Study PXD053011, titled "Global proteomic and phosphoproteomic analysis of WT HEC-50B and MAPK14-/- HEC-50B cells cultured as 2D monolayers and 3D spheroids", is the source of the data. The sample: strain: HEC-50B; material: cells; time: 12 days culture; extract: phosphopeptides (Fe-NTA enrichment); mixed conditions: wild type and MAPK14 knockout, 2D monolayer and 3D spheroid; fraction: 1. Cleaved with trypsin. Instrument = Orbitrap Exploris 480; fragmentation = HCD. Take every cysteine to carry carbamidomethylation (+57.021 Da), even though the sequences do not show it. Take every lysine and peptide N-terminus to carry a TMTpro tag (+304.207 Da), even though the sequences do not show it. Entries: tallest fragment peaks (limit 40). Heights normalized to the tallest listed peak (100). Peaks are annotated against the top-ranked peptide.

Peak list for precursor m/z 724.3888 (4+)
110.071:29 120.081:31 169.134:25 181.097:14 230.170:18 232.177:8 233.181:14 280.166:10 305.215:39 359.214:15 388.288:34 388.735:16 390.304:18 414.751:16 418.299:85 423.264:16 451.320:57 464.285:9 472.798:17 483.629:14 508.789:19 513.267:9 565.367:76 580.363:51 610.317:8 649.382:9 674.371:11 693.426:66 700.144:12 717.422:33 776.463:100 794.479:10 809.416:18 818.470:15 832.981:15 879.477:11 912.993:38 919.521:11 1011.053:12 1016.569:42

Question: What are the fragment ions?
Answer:
ion	m/z
y1	451.320
y2	580.363
y3	717.422
y3++	359.214
y4	818.470
y5	919.521
y6	1016.569
y6++	508.789
y7+++	483.629
y9++	832.981
y10++	912.993
y12++	1011.053
y12+++	674.371
b1	418.299
b2	565.367
b3	693.426
b4-H3PO4	776.463
a1	390.304
int(TDK)	649.382
int(CTDK)	809.416
H immonium	110.071
F immonium	120.081
intact tag	305.215

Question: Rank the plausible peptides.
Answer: LFQT(ph)PVCTDKPTTHEK [firm]

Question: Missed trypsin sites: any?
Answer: No missed cleavages.

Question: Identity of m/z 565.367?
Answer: m/z 565.367 is identified as b2, representing the first 2 residues (LF), charge 1+.

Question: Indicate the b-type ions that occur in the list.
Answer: b1, b2 and b3.